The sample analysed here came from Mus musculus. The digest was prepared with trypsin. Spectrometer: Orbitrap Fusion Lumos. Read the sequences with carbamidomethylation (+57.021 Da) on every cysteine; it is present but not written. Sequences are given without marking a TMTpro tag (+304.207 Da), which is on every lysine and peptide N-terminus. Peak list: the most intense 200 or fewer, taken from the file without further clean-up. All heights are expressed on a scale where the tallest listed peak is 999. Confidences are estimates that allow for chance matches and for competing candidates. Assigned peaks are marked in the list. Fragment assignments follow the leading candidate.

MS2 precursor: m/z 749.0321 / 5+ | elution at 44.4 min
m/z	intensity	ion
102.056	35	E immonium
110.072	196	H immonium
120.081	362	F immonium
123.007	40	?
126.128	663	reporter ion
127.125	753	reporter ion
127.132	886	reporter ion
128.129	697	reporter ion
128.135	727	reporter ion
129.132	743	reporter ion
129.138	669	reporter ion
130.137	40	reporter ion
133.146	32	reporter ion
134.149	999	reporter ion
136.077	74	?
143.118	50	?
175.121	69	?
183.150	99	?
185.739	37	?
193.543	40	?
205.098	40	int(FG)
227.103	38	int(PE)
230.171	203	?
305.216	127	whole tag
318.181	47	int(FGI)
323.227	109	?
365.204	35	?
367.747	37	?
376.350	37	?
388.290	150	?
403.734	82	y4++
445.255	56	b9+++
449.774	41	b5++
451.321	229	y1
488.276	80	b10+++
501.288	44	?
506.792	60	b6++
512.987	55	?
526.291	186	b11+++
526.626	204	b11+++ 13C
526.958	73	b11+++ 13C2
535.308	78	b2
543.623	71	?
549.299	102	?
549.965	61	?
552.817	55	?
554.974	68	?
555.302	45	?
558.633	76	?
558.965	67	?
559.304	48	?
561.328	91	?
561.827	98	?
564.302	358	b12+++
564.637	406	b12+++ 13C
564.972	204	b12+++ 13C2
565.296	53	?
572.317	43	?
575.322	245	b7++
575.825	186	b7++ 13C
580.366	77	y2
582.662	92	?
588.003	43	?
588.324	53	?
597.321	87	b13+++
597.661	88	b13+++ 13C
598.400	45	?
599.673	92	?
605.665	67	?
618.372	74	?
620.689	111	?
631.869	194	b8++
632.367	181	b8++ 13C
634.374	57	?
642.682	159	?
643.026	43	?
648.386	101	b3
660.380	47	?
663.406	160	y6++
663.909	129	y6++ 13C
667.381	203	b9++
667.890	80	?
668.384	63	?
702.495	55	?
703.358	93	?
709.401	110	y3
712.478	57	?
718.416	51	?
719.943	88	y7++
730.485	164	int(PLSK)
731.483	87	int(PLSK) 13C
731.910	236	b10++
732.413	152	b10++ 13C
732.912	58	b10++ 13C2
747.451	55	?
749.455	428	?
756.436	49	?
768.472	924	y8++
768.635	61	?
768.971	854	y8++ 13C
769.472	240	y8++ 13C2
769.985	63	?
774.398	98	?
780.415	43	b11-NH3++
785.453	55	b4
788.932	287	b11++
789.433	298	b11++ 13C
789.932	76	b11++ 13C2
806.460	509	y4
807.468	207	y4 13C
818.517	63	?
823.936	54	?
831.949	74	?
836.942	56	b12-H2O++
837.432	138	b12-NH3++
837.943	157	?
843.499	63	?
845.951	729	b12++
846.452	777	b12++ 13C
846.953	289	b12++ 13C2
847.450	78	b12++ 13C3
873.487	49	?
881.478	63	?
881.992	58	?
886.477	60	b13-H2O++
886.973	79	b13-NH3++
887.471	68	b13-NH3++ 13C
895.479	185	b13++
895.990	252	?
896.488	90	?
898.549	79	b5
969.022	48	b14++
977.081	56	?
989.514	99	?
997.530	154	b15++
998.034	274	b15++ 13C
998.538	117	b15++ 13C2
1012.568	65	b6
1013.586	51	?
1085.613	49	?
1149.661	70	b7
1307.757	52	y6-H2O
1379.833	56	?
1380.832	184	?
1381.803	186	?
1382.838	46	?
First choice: TELHLNHLAENNVFGIVPLSKPEEK - confident, 99%
Modified residues: only the fixed ones; Calculated mass: 3740.1083 Da; Intensity explained: 77%; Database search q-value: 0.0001; Protein match: Unconventional myosin-XVIIIa (Myo18a, Q9JMH9); Residues: 611-635; Species: Mus musculus; Precursor neutral mass: 3740.124 Da